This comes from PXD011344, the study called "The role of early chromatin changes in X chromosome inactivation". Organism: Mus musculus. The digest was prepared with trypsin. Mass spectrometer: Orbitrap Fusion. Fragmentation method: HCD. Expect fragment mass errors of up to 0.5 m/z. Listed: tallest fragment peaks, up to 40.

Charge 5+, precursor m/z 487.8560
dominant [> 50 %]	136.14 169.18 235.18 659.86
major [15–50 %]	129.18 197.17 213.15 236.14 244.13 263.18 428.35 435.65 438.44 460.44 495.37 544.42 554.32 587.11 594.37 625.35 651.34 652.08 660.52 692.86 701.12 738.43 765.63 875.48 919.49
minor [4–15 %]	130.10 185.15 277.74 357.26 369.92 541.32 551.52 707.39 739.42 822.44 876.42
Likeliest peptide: YVPVSCEKEVEALLHLAHQNR 0.99
Mods: none
Molecular formula: C107H171N31O32S
Mass error: +0.4 ppm
Matched intensity: 55%
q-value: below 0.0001
Order not fixed by the main ion series: Y1-V2, P3-V4, S5-K8, H18-R21
Peak assignments: 136.14 [immonium Y], 235.18 [a2], 263.18 [b2], 277.74 [y4^2+], 369.92 [y6^2+], 438.44 [y7^2+], 551.52 [y9^2+], 554.32 [y4], 587.11 [y10^2+], 625.35 [y5], 651.34 [y11^2+], 659.86 [y17^3+], 701.12 [y12^2+], 738.43 [y6], 739.42 [y6 isotope], 765.63 [y13^2+], 875.48 [y7], 876.42 [y7 isotope]